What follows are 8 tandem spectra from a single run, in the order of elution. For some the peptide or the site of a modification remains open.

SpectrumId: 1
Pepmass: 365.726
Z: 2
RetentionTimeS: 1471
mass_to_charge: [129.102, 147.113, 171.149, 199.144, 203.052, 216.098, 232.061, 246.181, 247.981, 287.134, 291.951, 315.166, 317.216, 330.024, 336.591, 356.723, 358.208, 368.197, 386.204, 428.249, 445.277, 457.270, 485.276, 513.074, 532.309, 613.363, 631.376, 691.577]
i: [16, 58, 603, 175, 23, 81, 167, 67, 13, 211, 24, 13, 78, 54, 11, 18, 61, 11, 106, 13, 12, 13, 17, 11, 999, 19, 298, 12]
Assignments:
  129.102 y1-H2O
  147.113 y1
  171.149 a2
  199.144 b2
  216.098 int(SQ)
  246.181 y2
  287.134 int(SQA)
  315.166 int(VSQ)
  317.216 y3
  356.723 precursor-H2O^2+
  386.204 int(VSQA)
  428.249 y4-NH3
  445.277 y4
  485.276 b5
  532.309 y5
  613.363 y6-H2O
  631.376 y6
Peptide: VVSQAVK
How sure: 99%
Formula: C32H59N9O10; Cleavages seen: 6 of 6; Observed mass: 729.437 Da

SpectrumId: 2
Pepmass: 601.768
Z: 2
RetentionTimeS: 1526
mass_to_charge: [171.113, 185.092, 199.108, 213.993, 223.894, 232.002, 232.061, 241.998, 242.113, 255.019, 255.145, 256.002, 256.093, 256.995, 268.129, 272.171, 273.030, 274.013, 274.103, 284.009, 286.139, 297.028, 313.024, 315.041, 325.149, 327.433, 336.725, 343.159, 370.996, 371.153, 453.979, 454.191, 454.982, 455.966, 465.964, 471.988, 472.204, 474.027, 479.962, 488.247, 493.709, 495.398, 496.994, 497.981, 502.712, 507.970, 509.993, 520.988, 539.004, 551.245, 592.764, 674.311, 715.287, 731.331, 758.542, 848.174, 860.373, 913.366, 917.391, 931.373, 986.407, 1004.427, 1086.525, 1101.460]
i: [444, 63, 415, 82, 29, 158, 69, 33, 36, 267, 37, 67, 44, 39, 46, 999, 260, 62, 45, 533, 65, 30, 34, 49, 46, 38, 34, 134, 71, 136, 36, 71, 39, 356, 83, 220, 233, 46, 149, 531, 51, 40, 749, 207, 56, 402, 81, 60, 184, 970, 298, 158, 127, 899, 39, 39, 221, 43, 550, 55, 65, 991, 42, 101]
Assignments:
  171.113 a2
  185.092 int(PS)
  199.108 b2
  242.113 int(PSG)
  255.145 y2-NH3
  256.093 int(SGE-H2O)
  268.129 b3-H2O
  272.171 y2
  274.103 int(SGE)
  286.139 b3
  325.149 b4-H2O
  343.159 b4
  371.153 int(PSGE)
  454.191 b5-H2O
  472.204 b5
  488.247 y4
  493.709 y10-H2O^2+
  502.712 y10^2+
  551.245 y11^2+
  592.764 precursor-H2O^2+
  674.311 y6
  715.287 b8
  731.331 y7
  860.373 y8
  917.391 y9
  931.373 b10
  986.407 y10-H2O
  1004.427 y10
Peptide: TPSGEGADSEPR
How sure: 99%
Formula: C47H75N15O22; Cleavages seen: 8 of 11; Observed mass: 1201.521 Da

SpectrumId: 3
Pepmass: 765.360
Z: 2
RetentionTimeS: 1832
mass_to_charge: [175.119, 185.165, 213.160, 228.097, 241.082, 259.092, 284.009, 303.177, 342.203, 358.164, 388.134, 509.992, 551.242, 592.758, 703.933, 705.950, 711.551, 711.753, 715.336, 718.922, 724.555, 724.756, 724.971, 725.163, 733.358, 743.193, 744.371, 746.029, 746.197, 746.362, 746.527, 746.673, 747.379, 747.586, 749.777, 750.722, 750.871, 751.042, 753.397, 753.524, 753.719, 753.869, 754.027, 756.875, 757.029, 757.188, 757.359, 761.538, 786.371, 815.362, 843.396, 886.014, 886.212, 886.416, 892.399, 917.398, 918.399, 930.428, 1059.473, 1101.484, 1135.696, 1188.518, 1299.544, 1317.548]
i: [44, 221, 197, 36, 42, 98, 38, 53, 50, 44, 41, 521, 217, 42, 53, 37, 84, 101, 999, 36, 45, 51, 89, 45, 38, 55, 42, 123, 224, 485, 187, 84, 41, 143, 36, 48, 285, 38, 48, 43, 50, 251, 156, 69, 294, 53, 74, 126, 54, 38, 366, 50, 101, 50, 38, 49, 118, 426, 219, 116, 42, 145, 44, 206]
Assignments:
  175.119 y1
  185.165 a2
  213.160 b2
  303.177 y2
  342.203 b3
  388.134 int(EEE)
  715.336 y6
  786.371 y7
  843.396 y8
  930.428 y9
  1059.473 y10
  1188.518 y11
  1299.544 y12-H2O
  1317.548 y12
Peptide: LVEEESGAPGEEQR
How sure: 99%
Formula: C62H100N18O27; Cleavages seen: 9 of 13; Observed mass: 1528.705 Da

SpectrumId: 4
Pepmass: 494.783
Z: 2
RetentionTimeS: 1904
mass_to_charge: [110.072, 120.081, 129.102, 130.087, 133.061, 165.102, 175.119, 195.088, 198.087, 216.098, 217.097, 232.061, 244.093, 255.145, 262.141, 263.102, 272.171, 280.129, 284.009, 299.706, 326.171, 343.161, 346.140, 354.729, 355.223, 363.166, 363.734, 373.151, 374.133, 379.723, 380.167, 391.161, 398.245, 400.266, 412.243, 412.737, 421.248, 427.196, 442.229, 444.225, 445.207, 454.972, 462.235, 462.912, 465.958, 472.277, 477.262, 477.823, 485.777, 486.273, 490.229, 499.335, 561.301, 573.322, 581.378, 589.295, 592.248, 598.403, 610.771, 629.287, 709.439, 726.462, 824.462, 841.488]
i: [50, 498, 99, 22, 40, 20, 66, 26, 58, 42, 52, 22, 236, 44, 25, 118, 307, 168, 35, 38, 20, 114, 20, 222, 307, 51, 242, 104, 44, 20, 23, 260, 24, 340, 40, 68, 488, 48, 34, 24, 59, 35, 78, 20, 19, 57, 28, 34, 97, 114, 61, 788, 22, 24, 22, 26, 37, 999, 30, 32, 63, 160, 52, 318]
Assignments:
  120.081 immonium F
  175.119 y1
  216.098 int(N(deam)Q-CO)
  244.093 int(N(deam)Q)
  255.145 y2-NH3
  263.102 b2
  272.171 y2
  299.706 y5^2+
  343.161 int(N(deam)QV)
  355.223 y6-NH3^2+
  363.166 a3
  363.734 y6^2+
  373.151 b3-H2O
  374.133 b3-NH3
  391.161 b3
  400.266 y3
  412.737 y7-NH3^2+
  421.248 y7^2+
  442.229 int(N(deam)QVV)
  462.235 a4
  485.777 precursor-H2O^2+
  486.273 precursor-NH3^2+
  490.229 b4
  499.335 y4
  561.301 a5
  581.378 y5-NH3
  589.295 b5
  598.403 y5
  709.439 y6-NH3
  726.462 y6
  824.462 y7-NH3
  841.488 y7
Peptide: FN(deam)QVVKPR
How sure: 99%
Formula: C45H73N13O12; Cleavages seen: 7 of 7; Observed mass: 987.551 Da

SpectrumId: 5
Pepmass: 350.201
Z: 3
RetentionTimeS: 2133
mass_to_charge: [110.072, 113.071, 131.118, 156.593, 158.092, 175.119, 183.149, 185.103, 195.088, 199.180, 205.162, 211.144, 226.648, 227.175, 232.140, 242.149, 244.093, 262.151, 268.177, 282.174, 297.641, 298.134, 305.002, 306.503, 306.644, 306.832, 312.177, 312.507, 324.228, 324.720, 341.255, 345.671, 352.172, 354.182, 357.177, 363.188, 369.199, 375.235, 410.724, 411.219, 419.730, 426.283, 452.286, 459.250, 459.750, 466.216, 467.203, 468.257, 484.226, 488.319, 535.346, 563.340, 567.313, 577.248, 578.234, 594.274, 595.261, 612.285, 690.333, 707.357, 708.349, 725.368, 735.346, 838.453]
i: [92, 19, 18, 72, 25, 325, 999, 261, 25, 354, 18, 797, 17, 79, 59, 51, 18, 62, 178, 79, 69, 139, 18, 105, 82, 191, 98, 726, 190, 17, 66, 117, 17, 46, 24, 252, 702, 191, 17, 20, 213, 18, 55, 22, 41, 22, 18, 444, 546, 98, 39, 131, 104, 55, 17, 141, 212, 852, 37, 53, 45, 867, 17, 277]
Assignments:
  110.072 immonium H
  156.593 y2^2+
  158.092 y1-NH3
  175.119 y1
  183.149 a2
  185.103 y3^2+
  195.088 int(GH)
  199.180 int(LI-CO)
  211.144 b2
  227.175 int(LI)
  242.149 int(IQ)
  244.093 int(QN(deam))
  298.134 y5-NH3^2+
  306.644 y5^2+
  312.177 y2
  312.507 y8^3+
  324.228 b3
  352.172 y3-NH3
  357.177 int(IQN(deam))
  363.188 y6^2+
  369.199 y3
  411.219 y7-NH3^2+
  419.730 y7^2+
  452.286 int(PLIQ)
  466.216 y4-H2O
  467.203 y4-NH3
  468.257 y8^2+
  484.226 y4
  567.313 int(PLIQN(deam))
  595.261 y5-NH3
  612.285 y5
  708.349 y6-NH3
  725.368 y6
  838.453 y7
Peptide: IPLIQN(deam)GHR
How sure: 99%
Formula: C46H77N15O13; Cleavages seen: 8 of 8; Observed mass: 1047.581 Da

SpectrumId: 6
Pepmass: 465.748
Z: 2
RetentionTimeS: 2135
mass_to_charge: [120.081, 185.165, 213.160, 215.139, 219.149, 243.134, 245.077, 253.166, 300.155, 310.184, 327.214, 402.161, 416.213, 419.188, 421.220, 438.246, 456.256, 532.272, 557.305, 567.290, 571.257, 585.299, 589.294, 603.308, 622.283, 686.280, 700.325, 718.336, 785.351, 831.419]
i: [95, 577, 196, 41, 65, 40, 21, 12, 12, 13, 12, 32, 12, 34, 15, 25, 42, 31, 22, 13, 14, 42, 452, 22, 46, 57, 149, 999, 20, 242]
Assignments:
  185.165 a2
  213.160 b2
  215.139 int(LE-CO)
  243.134 int(LE)
  245.077 y2-H2O
  300.155 int(LEG)
  327.214 int(GLR)
  402.161 y3-NH3
  416.213 y7^2+
  419.188 y3
  456.256 int(EGLR)
  532.272 y4
  589.294 y5
  700.325 y6-H2O
  718.336 y6
  831.419 y7
Peptide: VLEGLRED
How sure: 99%
Formula: C39H67N11O15; Cleavages seen: 5 of 7; Observed mass: 929.481 Da

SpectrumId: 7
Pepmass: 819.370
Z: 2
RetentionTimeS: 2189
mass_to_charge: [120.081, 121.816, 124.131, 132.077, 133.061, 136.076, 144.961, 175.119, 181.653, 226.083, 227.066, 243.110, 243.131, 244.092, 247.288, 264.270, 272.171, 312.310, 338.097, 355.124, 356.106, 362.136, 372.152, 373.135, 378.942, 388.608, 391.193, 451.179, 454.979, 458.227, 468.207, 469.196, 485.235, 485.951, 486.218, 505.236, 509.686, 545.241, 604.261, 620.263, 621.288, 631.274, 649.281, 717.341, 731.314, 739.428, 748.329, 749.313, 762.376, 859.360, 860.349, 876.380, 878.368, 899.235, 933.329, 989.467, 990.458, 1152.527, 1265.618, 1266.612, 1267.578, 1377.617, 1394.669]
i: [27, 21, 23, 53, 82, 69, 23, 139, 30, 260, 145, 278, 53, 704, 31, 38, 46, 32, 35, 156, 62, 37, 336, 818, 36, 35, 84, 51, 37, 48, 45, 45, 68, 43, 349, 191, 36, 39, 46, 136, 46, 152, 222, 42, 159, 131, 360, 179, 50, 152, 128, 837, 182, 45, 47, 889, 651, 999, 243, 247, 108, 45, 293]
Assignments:
  136.076 immonium Y
  175.119 y1
  226.083 b2-H2O
  227.066 b2-NH3
  244.092 b2
  355.124 b3-H2O
  356.106 b3-NH3
  372.152 int(QQD)
  373.135 b3
  391.193 y3
  458.227 a4
  468.207 b4-H2O
  469.196 b4-NH3
  485.235 int(IQQD)
  486.218 b4
  505.236 y4
  620.263 y5
  621.288 a5
  631.274 b5-H2O
  649.281 b5
  748.329 y6
  859.360 y7-NH3
  876.380 y7
  989.467 y8
  1152.527 y9
  1265.618 y10
  1266.612 y10 isotope
  1377.617 y11-NH3
Peptide: N(deam)QELYIQQDNSER
How sure: 75%
Could also be: NQ(deam)ELYIQQDNSER (20%)
Observed mass: 1636.725 Da

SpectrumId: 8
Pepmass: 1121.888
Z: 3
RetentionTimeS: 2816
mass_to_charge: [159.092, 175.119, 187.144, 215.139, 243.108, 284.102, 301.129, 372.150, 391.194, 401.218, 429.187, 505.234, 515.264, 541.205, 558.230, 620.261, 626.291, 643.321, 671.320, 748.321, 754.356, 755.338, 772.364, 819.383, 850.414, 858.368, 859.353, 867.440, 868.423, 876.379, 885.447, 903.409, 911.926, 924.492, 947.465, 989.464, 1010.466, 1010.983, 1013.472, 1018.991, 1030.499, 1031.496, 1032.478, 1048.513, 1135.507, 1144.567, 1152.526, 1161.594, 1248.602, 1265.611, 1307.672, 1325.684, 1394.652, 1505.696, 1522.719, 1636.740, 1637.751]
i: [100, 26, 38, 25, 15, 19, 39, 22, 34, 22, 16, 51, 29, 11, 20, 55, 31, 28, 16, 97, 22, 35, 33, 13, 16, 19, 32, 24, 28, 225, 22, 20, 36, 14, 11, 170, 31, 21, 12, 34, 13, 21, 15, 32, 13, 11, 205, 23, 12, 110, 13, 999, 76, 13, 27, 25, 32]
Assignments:
  159.092 immonium W
  175.119 y1
  187.144 int(TL-CO)
  215.139 int(TL)
  243.108 int(QN)
  301.129 int(WN)
  372.150 int(NQE)
  391.194 y3
  401.218 int(TLW)
  429.187 int(WNQ)
  505.234 y4
  515.264 int(TLWN)
  558.230 int(WNQE)
  620.261 y5
  748.321 y6
  858.368 y7-H2O
  859.353 y7-NH3
  876.379 y7
  903.409 y14-NH3^2+
  911.926 y14^2+
  989.464 y8
  1010.466 y16-NH3^2+
  1018.991 y16^2+
  1135.507 y9-NH3
  1152.526 y9
  1265.611 y10
  1394.652 y11
  1505.696 y12-NH3
  1522.719 y12
  1636.740 y13
  1637.751 y13 isotope
Peptide: LRQQNGTASSRKTLWNQELYIQQDNSER
How sure: 90%
Formula: C141H227N47O49; Cleavages seen: 14 of 27; Observed mass: 3362.642 Da

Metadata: This sample is of Homo sapiens origin. Fragmentation was done with HCD.